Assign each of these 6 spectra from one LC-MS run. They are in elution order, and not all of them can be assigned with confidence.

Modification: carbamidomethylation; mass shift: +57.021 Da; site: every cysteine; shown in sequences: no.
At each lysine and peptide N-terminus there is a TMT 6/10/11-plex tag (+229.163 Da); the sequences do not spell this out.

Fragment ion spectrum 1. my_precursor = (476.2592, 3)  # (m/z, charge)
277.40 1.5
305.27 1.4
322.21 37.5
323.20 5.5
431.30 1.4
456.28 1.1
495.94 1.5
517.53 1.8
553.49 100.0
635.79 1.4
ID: SRPPPPEDFR
Confidence: high, 90%
Mods: only the fixed ones
Molecular formula: C61[13C]4H100N17[15N]O18
Monoisotopic mass: 1425.7568 Da
Precursor error: -0.7 ppm
Source protein: RRM domain-containing protein (PAPYR_6800, A0ABQ8UEJ0)
Protein's organism: Paratrimastix pyriformis
Explained peaks:
277.40 1.5 <unassigned>
305.27 1.4 <unassigned>
322.21 37.5 <y2>
323.20 5.5 <unassigned>
431.30 1.4 <unassigned>
456.28 1.1 <unassigned>
495.94 1.5 <unassigned>
517.53 1.8 <unassigned>
553.49 100.0 <b8(2+)>
635.79 1.4 <unassigned>

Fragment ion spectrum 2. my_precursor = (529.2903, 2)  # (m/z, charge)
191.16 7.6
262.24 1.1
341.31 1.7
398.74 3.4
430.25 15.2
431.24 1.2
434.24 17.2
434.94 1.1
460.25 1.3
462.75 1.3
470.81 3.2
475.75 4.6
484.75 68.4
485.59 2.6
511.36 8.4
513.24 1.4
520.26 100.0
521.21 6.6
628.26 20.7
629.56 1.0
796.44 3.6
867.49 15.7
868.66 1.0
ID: ETPAPAATA
Confidence: very high, 99%
Mods: only the fixed ones
Molecular formula: C43[13C]4H77N10[15N]O16
Monoisotopic mass: 1056.5654 Da
Precursor error: +0.6 ppm
Source protein: Nascent polypeptide-associated complex subunit beta (PAPYR_10044, A0ABQ8U6W8)
Protein's organism: Paratrimastix pyriformis
Explained peaks:
191.16 7.6 <y2>
262.24 1.1 <y3>
341.31 1.7 <unassigned>
398.74 3.4 <unassigned>
430.25 15.2 <y5>
431.24 1.2 <y5 iso1>
434.24 17.2 <unassigned>
434.94 1.1 <unassigned>
460.25 1.3 <b2>
462.75 1.3 <unassigned>
470.81 3.2 <unassigned>
475.75 4.6 <unassigned>
484.75 68.4 <unassigned>
485.59 2.6 <unassigned>
511.36 8.4 <unassigned>
513.24 1.4 <unassigned>
520.26 100.0 <p-H2O(2+)>
521.21 6.6 <unassigned>
628.26 20.7 <b4>
629.56 1.0 <unassigned>
796.44 3.6 <b6>
867.49 15.7 <b7>
868.66 1.0 <b7 iso1>

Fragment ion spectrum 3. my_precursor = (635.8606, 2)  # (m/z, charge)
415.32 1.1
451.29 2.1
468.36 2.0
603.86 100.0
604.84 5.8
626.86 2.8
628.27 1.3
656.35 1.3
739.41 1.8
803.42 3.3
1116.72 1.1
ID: GAGQIM[+15.9949]PPVR
Confidence: high, 90%
Mods: oxidation on M6
Molecular formula: C52[13C]4H96N15[15N]O15S
Monoisotopic mass: 1269.7066 Da
Precursor error: +0.0 ppm
Explained peaks:
415.32 1.1 <b3>
451.29 2.1 <y4-NH3>
468.36 2.0 <y4>
603.86 100.0 <unassigned>
604.84 5.8 <unassigned>
626.86 2.8 <p-H2O(2+)>
628.27 1.3 <unassigned>
656.35 1.3 <b5>
739.41 1.8 <unassigned>
803.42 3.3 <b6>
1116.72 1.1 <unassigned>

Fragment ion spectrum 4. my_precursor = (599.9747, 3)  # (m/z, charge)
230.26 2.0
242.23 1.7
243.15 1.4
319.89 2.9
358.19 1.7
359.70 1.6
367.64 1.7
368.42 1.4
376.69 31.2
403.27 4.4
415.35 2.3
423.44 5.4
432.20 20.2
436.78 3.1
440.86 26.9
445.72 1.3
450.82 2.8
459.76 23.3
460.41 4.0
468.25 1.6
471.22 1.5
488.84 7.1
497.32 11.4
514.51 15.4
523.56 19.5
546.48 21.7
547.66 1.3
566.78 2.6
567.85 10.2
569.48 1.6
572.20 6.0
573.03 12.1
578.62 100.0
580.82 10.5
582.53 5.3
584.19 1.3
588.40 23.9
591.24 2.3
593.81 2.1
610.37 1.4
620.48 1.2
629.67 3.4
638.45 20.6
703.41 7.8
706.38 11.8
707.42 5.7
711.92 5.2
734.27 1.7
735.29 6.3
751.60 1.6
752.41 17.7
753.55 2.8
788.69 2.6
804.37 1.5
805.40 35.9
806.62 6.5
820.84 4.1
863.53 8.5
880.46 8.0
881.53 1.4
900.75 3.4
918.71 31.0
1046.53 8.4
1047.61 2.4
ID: FSDPEIQNDM[+15.9949]K
Confidence: very high, 99%
Mods: oxidation on M10
Molecular formula: C72[13C]8H126N16[15N]2O26S
Monoisotopic mass: 1796.9020 Da
Precursor error: +0.1 ppm
Explained peaks:
230.26 2.0 <unassigned>
242.23 1.7 <unassigned>
243.15 1.4 <unassigned>
319.89 2.9 <y3(2+)>
358.19 1.7 <unassigned>
359.70 1.6 <unassigned>
367.64 1.7 <unassigned>
368.42 1.4 <unassigned>
376.69 31.2 <y4(2+) or y1>
403.27 4.4 <b5(2+)>
415.35 2.3 <unassigned>
423.44 5.4 <unassigned>
432.20 20.2 <y5-H2O(2+) or y5-NH3(2+)>
436.78 3.1 <unassigned>
440.86 26.9 <y5(2+)>
445.72 1.3 <unassigned>
450.82 2.8 <b6-H2O(2+)>
459.76 23.3 <b6(2+)>
460.41 4.0 <unassigned>
468.25 1.6 <unassigned>
471.22 1.5 <unassigned>
488.84 7.1 <unassigned>
497.32 11.4 <y6(2+)>
514.51 15.4 <unassigned>
523.56 19.5 <y2>
546.48 21.7 <unassigned>
547.66 1.3 <unassigned>
566.78 2.6 <unassigned>
567.85 10.2 <unassigned>
569.48 1.6 <unassigned>
572.20 6.0 <unassigned>
573.03 12.1 <unassigned>
578.62 100.0 <unassigned>
580.82 10.5 <b8(2+)>
582.53 5.3 <unassigned>
584.19 1.3 <unassigned>
588.40 23.9 <unassigned>
591.24 2.3 <unassigned>
593.81 2.1 <unassigned>
610.37 1.4 <unassigned>
620.48 1.2 <unassigned>
629.67 3.4 <unassigned>
638.45 20.6 <y3>
703.41 7.8 <unassigned>
706.38 11.8 <unassigned>
707.42 5.7 <unassigned>
711.92 5.2 <unassigned>
734.27 1.7 <unassigned>
735.29 6.3 <unassigned>
751.60 1.6 <unassigned>
752.41 17.7 <y4>
753.55 2.8 <y4 iso1>
788.69 2.6 <unassigned>
804.37 1.5 <unassigned>
805.40 35.9 <b5>
806.62 6.5 <unassigned>
820.84 4.1 <unassigned>
863.53 8.5 <y5-NH3>
880.46 8.0 <y5>
881.53 1.4 <y5 iso1>
900.75 3.4 <unassigned>
918.71 31.0 <b6>
1046.53 8.4 <b7>
1047.61 2.4 <b7 iso1>

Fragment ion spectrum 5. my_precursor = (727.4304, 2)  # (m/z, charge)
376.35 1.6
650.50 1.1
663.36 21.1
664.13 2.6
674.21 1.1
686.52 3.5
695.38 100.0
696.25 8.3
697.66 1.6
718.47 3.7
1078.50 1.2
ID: TLM[+15.9949]M[+15.9949]NLLK
Confidence: low, 60%
Explained peaks:
376.35 1.6 <y1>
650.50 1.1 <unassigned>
663.36 21.1 <unassigned>
664.13 2.6 <unassigned>
674.21 1.1 <unassigned>
686.52 3.5 <unassigned>
695.38 100.0 <unassigned>
696.25 8.3 <unassigned>
697.66 1.6 <unassigned>
718.47 3.7 <p-H2O(2+)>
1078.50 1.2 <b7>

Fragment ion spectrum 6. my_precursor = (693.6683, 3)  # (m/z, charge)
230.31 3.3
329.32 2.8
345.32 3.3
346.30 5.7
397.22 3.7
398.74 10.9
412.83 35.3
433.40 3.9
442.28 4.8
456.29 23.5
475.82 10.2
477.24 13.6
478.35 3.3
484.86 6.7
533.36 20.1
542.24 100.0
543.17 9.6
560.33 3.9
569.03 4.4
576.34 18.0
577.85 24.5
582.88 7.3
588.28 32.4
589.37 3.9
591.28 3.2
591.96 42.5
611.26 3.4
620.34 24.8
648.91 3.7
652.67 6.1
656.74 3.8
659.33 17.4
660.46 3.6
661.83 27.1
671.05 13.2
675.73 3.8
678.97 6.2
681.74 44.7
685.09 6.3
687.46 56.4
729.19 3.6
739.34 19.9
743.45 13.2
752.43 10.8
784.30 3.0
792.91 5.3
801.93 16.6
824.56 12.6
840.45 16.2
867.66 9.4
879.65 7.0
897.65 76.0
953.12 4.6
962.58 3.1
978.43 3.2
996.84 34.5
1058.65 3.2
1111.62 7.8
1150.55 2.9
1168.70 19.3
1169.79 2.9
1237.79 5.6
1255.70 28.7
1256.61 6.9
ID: DGWVHSGDVGTYVMGNR
Confidence: very high, 99%
Mods: only the fixed ones
Molecular formula: C87[13C]4H136N25[15N]O28S
Monoisotopic mass: 2077.9843 Da
Precursor error: -0.6 ppm
Source protein: Fatty acyl-CoA synthetase A (PAPYR_5123, A0ABQ8UKW5)
Protein's organism: Paratrimastix pyriformis
Explained peaks:
230.31 3.3 <unassigned>
329.32 2.8 <y3-NH3>
345.32 3.3 <b1>
346.30 5.7 <y3>
397.22 3.7 <unassigned>
398.74 10.9 <unassigned>
412.83 35.3 <b5(2+)>
433.40 3.9 <unassigned>
442.28 4.8 <unassigned>
456.29 23.5 <b6(2+)>
475.82 10.2 <unassigned>
477.24 13.6 <y4>
478.35 3.3 <y4 iso1>
484.86 6.7 <b7(2+)>
533.36 20.1 <b8-H2O(2+)>
542.24 100.0 <b8(2+)>
543.17 9.6 <unassigned>
560.33 3.9 <unassigned>
569.03 4.4 <unassigned>
576.34 18.0 <y5>
577.85 24.5 <unassigned>
582.88 7.3 <b9-H2O(2+)>
588.28 32.4 <b3>
589.37 3.9 <b3 iso1>
591.28 3.2 <unassigned>
591.96 42.5 <b9(2+)>
611.26 3.4 <unassigned>
620.34 24.8 <b10(2+)>
648.91 3.7 <unassigned>
652.67 6.1 <unassigned>
656.74 3.8 <unassigned>
659.33 17.4 <unassigned>
660.46 3.6 <unassigned>
661.83 27.1 <b11-H2O(2+)>
671.05 13.2 <b11(2+)>
675.73 3.8 <unassigned>
678.97 6.2 <unassigned>
681.74 44.7 <unassigned>
685.09 6.3 <unassigned>
687.46 56.4 <b4>
729.19 3.6 <unassigned>
739.34 19.9 <y6>
743.45 13.2 <b12-H2O(2+)>
752.43 10.8 <b12(2+)>
784.30 3.0 <unassigned>
792.91 5.3 <unassigned>
801.93 16.6 <b13(2+)>
824.56 12.6 <b5>
840.45 16.2 <y7>
867.66 9.4 <b14(2+)>
879.65 7.0 <unassigned>
897.65 76.0 <y8>
953.12 4.6 <b16(2+)>
962.58 3.1 <unassigned>
978.43 3.2 <unassigned>
996.84 34.5 <y9>
1058.65 3.2 <unassigned>
1111.62 7.8 <y10>
1150.55 2.9 <unassigned>
1168.70 19.3 <y11>
1169.79 2.9 <y11 iso1>
1237.79 5.6 <unassigned>
1255.70 28.7 <y12>
1256.61 6.9 <y12 iso1>

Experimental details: Sample origin: Paratrimastix pyriformis. Conditions of this sample: material: cells; tmt channels: differential centrifugation subcellular fractions (LOPIT). The proteins underwent trypsin digestion. Acquired on Orbitrap Fusion with CID. Fragment tolerance: 0.5 m/z.